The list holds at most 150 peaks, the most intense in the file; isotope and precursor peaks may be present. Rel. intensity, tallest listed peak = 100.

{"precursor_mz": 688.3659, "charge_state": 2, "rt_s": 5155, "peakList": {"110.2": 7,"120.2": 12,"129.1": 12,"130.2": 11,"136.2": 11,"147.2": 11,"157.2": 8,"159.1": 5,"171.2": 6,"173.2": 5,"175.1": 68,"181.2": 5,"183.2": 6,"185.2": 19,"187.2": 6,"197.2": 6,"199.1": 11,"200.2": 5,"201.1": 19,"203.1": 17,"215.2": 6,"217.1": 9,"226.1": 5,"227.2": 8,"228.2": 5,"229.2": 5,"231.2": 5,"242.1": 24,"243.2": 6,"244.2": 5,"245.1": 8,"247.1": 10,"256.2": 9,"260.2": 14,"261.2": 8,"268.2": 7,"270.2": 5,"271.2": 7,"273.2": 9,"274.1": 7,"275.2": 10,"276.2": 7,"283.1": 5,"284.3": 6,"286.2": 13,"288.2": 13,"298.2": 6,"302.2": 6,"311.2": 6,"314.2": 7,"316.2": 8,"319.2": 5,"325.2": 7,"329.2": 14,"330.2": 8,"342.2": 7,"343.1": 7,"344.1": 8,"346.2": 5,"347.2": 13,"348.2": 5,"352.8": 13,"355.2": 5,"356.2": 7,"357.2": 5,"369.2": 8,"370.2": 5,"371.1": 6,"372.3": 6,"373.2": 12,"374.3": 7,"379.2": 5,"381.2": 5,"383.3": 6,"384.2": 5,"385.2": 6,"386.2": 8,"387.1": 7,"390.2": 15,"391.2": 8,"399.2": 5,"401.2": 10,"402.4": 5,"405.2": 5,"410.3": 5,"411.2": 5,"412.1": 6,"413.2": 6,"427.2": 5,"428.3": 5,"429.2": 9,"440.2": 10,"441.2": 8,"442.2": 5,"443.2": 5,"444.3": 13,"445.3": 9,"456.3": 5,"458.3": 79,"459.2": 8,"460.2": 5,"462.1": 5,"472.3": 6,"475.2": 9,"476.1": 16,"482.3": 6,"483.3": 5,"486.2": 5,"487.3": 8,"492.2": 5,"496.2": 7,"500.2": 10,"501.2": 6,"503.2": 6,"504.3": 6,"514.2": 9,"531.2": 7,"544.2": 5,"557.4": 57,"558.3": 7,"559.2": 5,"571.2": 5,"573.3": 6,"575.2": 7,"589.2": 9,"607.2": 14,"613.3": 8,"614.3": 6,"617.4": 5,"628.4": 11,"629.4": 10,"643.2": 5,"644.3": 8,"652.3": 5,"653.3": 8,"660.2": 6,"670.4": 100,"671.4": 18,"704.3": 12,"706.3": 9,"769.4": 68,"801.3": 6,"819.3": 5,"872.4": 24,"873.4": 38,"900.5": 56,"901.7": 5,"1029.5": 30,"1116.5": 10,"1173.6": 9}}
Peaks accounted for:
ion	m/z
y1-H2O	157.2
y1	175.1
b2	203.1
b3-H2O	242.1
b3	260.2
y2	288.2
b4-H2O	329.2
b4	347.2
y3-H2O	383.3
y3	401.2
y4	458.3
y4 M+1	459.2
b5	476.1
y5	557.4
y5 M+1	558.3
b6-H2O	589.2
b6	607.2
y6	670.4
y6 M+1	671.4
b7	706.3
y7	769.4
b8-H2O	801.3
b8	819.3
y8	900.5
y8 M+1	901.7
y9	1029.5
y10	1116.5
y11	1173.6
Best candidate: DSGSEMVLVGLLR
Confidence in the match: almost certain
Molecular formula: C58H102N16O20S
Monoisotopic mass: 1374.7177 Da
Precursor error: -0.3 ppm
Precursor neutral mass: 1374.717 Da

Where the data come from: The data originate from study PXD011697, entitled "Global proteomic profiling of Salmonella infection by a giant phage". The sample originates from Salmonella phage SPN3US. Experimental condition: material: cells; medium: M9CA medium with glucose. The digestion used trypsin. Instrument for these spectra: Orbitrap Fusion Lumos. Fragment masses are of low resolution, good to about 0.5 m/z.